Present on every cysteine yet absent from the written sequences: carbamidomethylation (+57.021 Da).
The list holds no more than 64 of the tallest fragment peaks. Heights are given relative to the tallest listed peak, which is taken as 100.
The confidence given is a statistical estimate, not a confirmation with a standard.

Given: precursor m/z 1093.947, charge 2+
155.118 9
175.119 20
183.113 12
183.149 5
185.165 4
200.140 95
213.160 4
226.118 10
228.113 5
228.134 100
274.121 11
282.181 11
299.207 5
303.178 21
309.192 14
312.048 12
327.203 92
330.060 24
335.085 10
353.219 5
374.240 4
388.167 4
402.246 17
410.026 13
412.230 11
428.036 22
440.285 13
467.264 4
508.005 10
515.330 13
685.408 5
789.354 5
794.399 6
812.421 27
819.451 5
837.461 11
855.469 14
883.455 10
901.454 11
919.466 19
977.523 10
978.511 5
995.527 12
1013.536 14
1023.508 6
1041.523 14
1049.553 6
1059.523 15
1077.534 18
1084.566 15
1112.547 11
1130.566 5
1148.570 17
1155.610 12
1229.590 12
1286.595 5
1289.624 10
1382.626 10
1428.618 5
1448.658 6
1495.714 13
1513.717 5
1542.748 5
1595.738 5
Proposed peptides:
1) NIVLCCAAGM[+15.9949]S[+79.9663]T[+79.9663]SMLVQR	0.40
2) NIVLCCAAGMS[+79.9663]TS[+79.9663]M[+15.9949]LVQR	0.20
3) NIVLCCAAGMS[+79.9663]T[+79.9663]SM[+15.9949]LVQR	0.15
4) NIVLCCAAGMST[+79.9663]S[+79.9663]M[+15.9949]LVQR	0.10
These differ only in where the modification sits.
Precursor neutral mass: 2185.879 Da
Peak identities under the best match: 175.119 (y1), 185.165 (internal-IV-CO), 200.140 (a2), 213.160 (internal-IV), 228.134 (b2), 274.121 (internal-LC), 299.207 (a3), 303.178 (y2), 309.192 (b3-H2O), 327.203 (b3), 402.246 (y3), 440.285 (b4), 515.330 (y4)

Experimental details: The origin of the sample is Klebsiella pneumoniae. Experimental condition: extract: phosphopeptide enrichment. Peptides were produced with trypsin as the protease. The data come from TripleTOF 5600.